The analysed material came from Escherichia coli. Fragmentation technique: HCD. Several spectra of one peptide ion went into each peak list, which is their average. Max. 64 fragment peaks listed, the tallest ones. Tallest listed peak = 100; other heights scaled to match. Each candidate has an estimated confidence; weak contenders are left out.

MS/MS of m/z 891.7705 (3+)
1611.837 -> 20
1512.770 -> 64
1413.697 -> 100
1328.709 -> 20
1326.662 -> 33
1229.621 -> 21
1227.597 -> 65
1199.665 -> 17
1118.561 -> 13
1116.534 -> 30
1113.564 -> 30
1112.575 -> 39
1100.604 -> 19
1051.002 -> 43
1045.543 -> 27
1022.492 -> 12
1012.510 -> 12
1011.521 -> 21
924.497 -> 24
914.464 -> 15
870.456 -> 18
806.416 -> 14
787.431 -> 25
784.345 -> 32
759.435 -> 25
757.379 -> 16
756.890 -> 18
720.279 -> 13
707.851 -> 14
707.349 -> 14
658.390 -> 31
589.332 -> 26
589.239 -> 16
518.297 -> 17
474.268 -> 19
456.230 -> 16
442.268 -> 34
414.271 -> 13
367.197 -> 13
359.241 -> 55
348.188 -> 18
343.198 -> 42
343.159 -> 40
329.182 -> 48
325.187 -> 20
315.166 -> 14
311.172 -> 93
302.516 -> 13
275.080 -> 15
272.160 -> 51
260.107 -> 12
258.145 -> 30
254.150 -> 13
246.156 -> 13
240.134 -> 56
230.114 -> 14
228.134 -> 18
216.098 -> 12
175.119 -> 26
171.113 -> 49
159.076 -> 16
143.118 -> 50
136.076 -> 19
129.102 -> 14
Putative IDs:
1) AVSALMGGC[Carbamidomethyl]SQVVSVDTSHEALDIAR (confidence 0.99)
Elemental formula: C110H185N33O40S2
Theoretical neutral mass: 2672.2898 Da
Intensity explained: 72%
Labelled peaks:
y1: 175.119
y2: 246.156
y3: 359.241
y4: 474.268
y6: 658.390
y7: 787.431
y8: 924.497
y9: 1011.521
y10: 1112.575
y11: 1227.597
y12: 1326.662
y13: 1413.697
y13^2+: 707.349
y14: 1512.770
y14^2+: 756.890
y15: 1611.837
y15^2+: 806.416
y16^2+: 870.456
y19^2+: 1022.492
y20^2+: 1051.002
y21^2+: 1116.534
b2: 171.113
b3: 258.145
b4: 329.182
b5: 442.268
b3-18: 240.134
b4-18: 311.172
a2: 143.118
a5: 414.271
int SA: 159.076
int SQ: 216.098
int QV: 228.134
int SAL-18: 254.150
int SAL: 272.160
int GGC[Carbamidomethyl]: 275.080
int SQV: 315.166
y13^2+ 13C: 707.851
y14^2+ 13C: 757.379
y9 13C: 1012.510
y10 13C: 1113.564